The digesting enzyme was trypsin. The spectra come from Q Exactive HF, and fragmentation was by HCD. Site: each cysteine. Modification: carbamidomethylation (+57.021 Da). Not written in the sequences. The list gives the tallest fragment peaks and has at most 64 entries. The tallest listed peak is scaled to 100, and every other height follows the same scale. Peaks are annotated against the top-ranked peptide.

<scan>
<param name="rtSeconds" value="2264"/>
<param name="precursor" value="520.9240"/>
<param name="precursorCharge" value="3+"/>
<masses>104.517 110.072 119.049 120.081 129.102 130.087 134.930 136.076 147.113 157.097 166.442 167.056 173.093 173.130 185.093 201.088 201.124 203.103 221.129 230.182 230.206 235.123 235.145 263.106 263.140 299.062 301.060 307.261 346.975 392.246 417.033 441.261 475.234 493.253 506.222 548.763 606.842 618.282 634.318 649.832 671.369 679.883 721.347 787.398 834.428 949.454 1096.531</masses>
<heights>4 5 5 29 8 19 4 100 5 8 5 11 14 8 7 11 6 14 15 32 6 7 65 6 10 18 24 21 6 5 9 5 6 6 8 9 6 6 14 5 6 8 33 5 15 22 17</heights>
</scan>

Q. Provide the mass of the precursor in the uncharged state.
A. 1559.750 Da, found by subtracting 1.00728 from the m/z and multiplying the difference by 3.

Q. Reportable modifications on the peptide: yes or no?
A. No reportable modification.

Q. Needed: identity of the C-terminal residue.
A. Lysine [K].

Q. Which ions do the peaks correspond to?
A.
120.081: Imm-F
129.102: y1-H2O
130.087: y1-NH3
136.076: Imm-Y
147.113: y1
173.130: internal-VT-CO
185.093: internal-TT-H2O
201.124: internal-VT
203.103: internal-TT
235.145: a2
263.106: internal-FD
263.140: b2
475.234: y8(2+)
548.763: y9(2+)
634.318: y5
721.347: y6
834.428: y7
949.454: y8
1096.531: y9

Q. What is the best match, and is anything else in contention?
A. YVTTFDLSTDRDK (confidence 0.99)